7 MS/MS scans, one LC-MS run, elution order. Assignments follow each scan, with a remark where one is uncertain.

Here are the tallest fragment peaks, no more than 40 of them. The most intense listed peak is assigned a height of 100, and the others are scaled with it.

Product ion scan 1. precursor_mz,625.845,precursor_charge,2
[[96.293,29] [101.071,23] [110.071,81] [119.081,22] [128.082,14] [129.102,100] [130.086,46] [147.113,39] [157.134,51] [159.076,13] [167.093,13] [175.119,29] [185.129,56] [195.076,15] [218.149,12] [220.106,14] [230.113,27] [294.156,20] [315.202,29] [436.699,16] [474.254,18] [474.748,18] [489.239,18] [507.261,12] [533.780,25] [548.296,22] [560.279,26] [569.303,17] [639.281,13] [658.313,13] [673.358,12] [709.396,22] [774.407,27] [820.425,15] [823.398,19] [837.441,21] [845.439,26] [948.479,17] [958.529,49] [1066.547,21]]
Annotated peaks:
y1	147.113
y2	218.149
y3	315.202
y6	709.396
y9	1066.547
y9^2	533.780
y10^2	569.303
b2	185.129
b7	823.398
y1-H2O	129.102
y1-NH3	130.086
y7-NH3	820.425
y8-NH3	948.479
y8-H2O^2	474.254
y8-NH3^2	474.748
a2	157.134
int(TQ)	230.113
immonium Q	101.071
immonium H	110.071
Ranking:
#1 LATQQSH(cam)IPAK (prob. 75%)

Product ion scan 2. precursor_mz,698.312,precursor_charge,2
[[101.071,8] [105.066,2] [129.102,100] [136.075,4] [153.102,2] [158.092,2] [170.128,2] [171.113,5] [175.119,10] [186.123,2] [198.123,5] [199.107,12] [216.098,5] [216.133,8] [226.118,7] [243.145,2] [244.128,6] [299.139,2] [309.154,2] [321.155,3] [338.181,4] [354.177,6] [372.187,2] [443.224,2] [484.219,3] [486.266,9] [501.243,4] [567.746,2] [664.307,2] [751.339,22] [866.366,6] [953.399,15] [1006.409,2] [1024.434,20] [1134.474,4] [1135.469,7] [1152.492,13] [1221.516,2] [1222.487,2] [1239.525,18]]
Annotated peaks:
y1	175.119
y2	338.181
y3	501.243
y4	664.307
y5	751.339
y6	866.366
y7	953.399
y8	1024.434
y9	1152.492
y10	1239.525
b2	244.128
b3	372.187
b4	443.224
y1-NH3	158.092
y2-NH3	321.155
y3-NH3	484.219
y9-H2O	1134.474
y9-NH3	1135.469
y9-H2O^2	567.746
b2-H2O	226.118
b3-H2O	354.177
a1	129.102
a2	216.133
int(SQ)	216.098
immonium Q	101.071
immonium Y	136.075
Ranking:
#1 (cam)-VSQASDSYYYR (prob. 80%)

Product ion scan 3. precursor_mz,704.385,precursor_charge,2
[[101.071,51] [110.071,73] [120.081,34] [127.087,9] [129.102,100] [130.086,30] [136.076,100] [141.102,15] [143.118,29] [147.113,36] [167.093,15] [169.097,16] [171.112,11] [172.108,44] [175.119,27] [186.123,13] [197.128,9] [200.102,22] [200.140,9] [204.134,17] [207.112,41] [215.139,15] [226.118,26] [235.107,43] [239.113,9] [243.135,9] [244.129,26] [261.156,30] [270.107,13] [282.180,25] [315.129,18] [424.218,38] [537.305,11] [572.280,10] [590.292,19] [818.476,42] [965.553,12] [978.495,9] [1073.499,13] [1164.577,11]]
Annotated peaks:
y1	147.113
y2	204.134
y3	261.156
y4	424.218
y5	537.305
y8	818.476
y9	965.553
b5	590.292
y1-H2O	129.102
y1-NH3	130.086
y2-H2O	186.123
y3-NH3	244.129
b3-H2O	239.113
b5-H2O	572.280
int(PAI)	282.180
immonium F	120.081
immonium Y	136.076
Ranking:
#1 AANK(cm)FPAIIYGGK (prob. 45%)
#2 (cm)-AANKFPAIIYGGK (prob. 5%)

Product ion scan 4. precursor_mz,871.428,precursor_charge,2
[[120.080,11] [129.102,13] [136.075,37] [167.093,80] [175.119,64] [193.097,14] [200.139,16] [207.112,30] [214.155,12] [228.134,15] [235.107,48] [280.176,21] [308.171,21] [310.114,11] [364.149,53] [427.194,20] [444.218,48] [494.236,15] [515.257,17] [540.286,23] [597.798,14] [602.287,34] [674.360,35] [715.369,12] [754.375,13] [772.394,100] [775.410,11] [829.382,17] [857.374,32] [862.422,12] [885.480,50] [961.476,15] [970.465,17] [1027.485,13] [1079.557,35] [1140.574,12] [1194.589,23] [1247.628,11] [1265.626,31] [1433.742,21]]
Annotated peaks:
y1	175.119
y4	444.218
y5	515.257
y6	602.287
y7	715.369
y8	772.394
y9	885.480
y10	1079.557
y10^2	540.286
y11	1194.589
y11^2	597.798
y12	1265.626
y14^2	754.375
b2	235.107
b3	364.149
b7	857.374
b8	970.465
b9	1027.485
b10	1140.574
y4-NH3	427.194
y12-H2O	1247.628
a2	207.112
a7	829.382
precursor-H2O^2	862.422
int(H(cam)L-CO)	280.176
int(H(cam)L)	308.171
int(DH(cam))	310.114
int(IADH(cam))	494.236
immonium Y	136.075
Ranking:
#1 YAEIADH(cam)LGLSAPGDR (prob. 75%)

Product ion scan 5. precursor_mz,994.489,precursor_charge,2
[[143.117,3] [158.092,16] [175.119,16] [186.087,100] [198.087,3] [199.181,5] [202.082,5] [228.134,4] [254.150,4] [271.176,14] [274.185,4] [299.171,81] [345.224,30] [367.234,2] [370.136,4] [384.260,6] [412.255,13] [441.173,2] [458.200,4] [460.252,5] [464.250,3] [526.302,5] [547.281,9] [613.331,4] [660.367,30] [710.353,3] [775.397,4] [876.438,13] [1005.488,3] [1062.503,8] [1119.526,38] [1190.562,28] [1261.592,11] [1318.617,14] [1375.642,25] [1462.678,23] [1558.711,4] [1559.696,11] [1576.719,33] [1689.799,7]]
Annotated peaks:
y1	175.119
y2	274.185
y3	345.224
y4	460.252
y5	547.281
y6	660.367
y7	775.397
y8	876.438
y9	1005.488
y10	1062.503
y11	1119.526
y12	1190.562
y13	1261.592
y14	1318.617
y15	1375.642
y16	1462.678
y17	1576.719
y18	1689.799
b2	186.087
b3	299.171
b4	412.255
b5	526.302
b6	613.331
y17-H2O	1558.711
y17-NH3	1559.696
a2	158.092
a3	271.176
a4	384.260
int(NS)	202.082
int(IN)	228.134
Ranking:
#1 (cam)-AGLINSGGAAGGETDLSDAVR (prob. 70%)

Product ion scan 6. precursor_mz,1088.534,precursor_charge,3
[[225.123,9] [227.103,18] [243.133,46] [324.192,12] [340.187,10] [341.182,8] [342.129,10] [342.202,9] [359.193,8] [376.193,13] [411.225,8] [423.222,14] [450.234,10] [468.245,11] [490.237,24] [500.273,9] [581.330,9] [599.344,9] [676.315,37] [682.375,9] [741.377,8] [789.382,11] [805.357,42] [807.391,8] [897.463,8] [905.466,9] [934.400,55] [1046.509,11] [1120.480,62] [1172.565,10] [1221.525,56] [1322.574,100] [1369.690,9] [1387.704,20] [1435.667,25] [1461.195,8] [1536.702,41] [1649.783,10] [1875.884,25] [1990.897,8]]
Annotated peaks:
y3	376.193
y4	490.237
y5	676.315
y6	805.357
y7	934.400
y8	1120.480
y9	1221.525
y10	1322.574
y11	1435.667
y12	1536.702
y13	1649.783
y15	1875.884
y16	1990.897
y26^2	1461.195
b2	243.133
b3	342.202
b6	599.344
b14	1387.704
b2-H2O	225.123
b3-H2O	324.192
b4-H2O	411.225
b5-H2O	468.245
b6-H2O	581.330
b7-H2O	682.375
b9-H2O	897.463
b14-H2O	1369.690
b18-H2O^2	905.466
int(PE)	227.103
int(PEI)	340.187
int(KDP)	341.182
int(DPE)	342.129
int(SGLT)	359.193
Ranking:
#1 ELVSGLTQSATGKDPEITITTWEEWNSNR as its M+1 isotope (prob. 99%)
Mods: none

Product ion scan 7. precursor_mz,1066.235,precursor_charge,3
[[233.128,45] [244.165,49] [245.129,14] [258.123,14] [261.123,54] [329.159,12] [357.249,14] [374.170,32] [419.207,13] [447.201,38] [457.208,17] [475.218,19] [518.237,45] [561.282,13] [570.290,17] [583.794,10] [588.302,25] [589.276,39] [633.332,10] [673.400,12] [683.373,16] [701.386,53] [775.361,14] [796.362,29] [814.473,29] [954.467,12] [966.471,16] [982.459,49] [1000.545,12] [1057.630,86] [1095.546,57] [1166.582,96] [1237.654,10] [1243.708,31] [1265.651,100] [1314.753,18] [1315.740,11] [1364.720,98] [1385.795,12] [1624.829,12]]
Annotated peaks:
y2	244.165
y3	357.249
y9	1057.630
y10	1243.708
y11	1314.753
y12	1385.795
b8	982.459
b9	1095.546
b10	1166.582
b10^2	583.794
b11	1265.651
b11^2	633.332
b12	1364.720
b14	1624.829
a8	954.467
a11	1237.654
int(PY-CO)	233.128
int(PF)	245.129
int(WA)	258.123
int(PY)	261.123
int(WAA)	329.159
int(PFE)	374.170
int(PYW)	447.201
int(PFET)	475.218
int(PYWA)	518.237
int(PFETL)	588.302
int(PYWAA)	589.276
int(PFETLL)	701.386
int(PYWAAW)	775.361
Ranking:
#1 TVVETEHWLAVVPYWAAWPFETLLLPK as its M+1 isotope (prob. 90%)
Mods: none

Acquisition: Sampled organism(s): Escherichia coli. Cleavage enzyme: trypsin. The fragmentation method was HCD, and the measurements were made on Q Exactive.